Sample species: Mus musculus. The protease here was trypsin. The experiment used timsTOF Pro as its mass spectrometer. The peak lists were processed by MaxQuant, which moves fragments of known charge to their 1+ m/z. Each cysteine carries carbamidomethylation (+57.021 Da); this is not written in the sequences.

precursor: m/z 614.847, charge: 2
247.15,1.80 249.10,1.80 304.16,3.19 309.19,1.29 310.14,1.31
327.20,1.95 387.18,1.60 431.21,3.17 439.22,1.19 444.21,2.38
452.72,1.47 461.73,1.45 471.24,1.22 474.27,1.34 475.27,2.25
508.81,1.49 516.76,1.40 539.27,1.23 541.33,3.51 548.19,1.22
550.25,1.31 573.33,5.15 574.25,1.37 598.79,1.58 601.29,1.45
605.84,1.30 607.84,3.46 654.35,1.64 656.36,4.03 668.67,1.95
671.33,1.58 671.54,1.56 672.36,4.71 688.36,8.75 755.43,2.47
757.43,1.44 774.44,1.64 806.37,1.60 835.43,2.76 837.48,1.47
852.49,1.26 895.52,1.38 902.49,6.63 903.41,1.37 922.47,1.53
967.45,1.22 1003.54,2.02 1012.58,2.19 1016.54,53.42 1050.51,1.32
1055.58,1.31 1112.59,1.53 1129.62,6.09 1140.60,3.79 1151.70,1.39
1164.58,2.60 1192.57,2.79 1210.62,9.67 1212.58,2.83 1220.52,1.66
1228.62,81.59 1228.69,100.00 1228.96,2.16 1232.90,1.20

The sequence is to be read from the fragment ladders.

The precursor m/z of 614.847 at charge 2+ translates to a neutral mass of 1227.679 Da.

Reading the y ions from the C-terminus, with water plus a proton (19.018) as the start:
y2 304.16: +285.14 = tentatively E + R, or V + W, order unknown
y4 474.27: +170.11 = tentatively A + V, or G + L/I, order unknown
y5 573.33: +99.06 = V
y6 688.36: +115.03 = D
y? 902.49: +214.13 = tentatively L/I + T, order unknown
y? 1016.54: +114.05 = N
y? 1129.62: +113.08 = L/I
Last y ion to MH+: 99.07 = V

Start at 1.007 (a proton) and follow the b series from the N-terminus:
b? 327.20: +326.19 = residues left unassigned
b? 541.33: +214.13 = tentatively L/I + T, order unknown
b? 656.36: +115.03 = D
b? 755.43: +99.07 = V

These steps get as far as VLN[gap 214.13]DV[gap 170.11][gap 285.14], leaving the gaps open. L stands for leucine or isoleucine, which have the same mass.

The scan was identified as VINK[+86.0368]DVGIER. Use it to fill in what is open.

- K[+86.0368]: calculated 214.132, observed 214.13
- GI: calculated 170.106, observed 170.11
- ER: calculated 285.144, observed 285.14
The whole peptide comes to 1227.682 Da, against 1227.679 measured.

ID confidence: 0.90
Ion assignments: 304.16 y(2); 309.19 b(3)-H2O; 327.20 b(3); 444.21 int NK[+86.0368]D; 474.27 y(4); 541.33 b(4); 573.33 y(5); 605.84 precursor-H2O^2+; 656.36 b(5); 671.33 y(6)-NH3; 688.36 y(6); 755.43 b(6); 902.49 y(7); 1016.54 y(8); 1112.59 y(9)-NH3; 1129.62 y(9); 1228.69 precursor